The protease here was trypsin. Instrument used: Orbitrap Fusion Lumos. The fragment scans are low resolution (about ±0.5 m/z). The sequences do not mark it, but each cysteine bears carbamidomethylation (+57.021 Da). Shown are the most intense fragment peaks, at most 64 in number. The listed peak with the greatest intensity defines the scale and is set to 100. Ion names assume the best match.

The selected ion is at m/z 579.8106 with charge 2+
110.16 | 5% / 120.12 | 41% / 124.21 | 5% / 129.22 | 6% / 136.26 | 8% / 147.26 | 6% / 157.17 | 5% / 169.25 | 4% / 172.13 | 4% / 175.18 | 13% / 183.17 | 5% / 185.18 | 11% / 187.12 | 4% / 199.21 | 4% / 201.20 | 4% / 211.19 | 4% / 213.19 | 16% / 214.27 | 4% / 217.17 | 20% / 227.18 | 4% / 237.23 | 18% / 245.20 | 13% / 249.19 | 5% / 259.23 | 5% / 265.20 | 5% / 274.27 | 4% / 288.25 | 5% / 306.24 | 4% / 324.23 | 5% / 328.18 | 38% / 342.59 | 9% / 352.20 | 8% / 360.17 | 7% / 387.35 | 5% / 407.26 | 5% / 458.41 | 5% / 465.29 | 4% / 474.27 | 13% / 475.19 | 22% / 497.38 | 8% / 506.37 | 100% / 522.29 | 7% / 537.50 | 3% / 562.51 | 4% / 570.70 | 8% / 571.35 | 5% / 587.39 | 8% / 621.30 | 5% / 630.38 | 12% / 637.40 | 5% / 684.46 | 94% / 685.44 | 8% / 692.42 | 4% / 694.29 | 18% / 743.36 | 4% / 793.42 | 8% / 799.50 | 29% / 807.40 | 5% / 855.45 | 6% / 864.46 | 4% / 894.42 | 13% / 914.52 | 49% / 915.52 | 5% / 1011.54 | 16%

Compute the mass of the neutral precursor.
Using (m/z − 1.00728) × 2, the mass is 1157.607 Da.

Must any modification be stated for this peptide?
Nope.

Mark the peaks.
y(1)+ = 175.18, y(2)+ = 288.25, y(3)+ = 387.35, y(4)+ = 474.27, y(5)+ = 587.39, y(6)+ = 684.46, y(7)+ = 799.50, y(8)+ = 914.52, y(9)+ = 1011.54, y(9)++ = 506.37, b(2)+ = 245.20, b(3)+ = 360.17, b(4)+ = 475.19, y(1)-H2O+ = 157.17, b(2)-H2O+ = 227.18, a(2)+ = 217.17, y(8)+ isotope = 915.52

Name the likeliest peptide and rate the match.
FPDDPLSVLR
Probability correct: 0.99

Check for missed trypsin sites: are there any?
The peptide contains none.

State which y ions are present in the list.
y1, y2, y3, y4, y5, y6, y7, y8 and y9.

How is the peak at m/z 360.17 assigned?
m/z 360.17 corresponds to b(3)+, i.e. the first 3 residues (FPD), charge 1+.

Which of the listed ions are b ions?
b2, b3 and b4.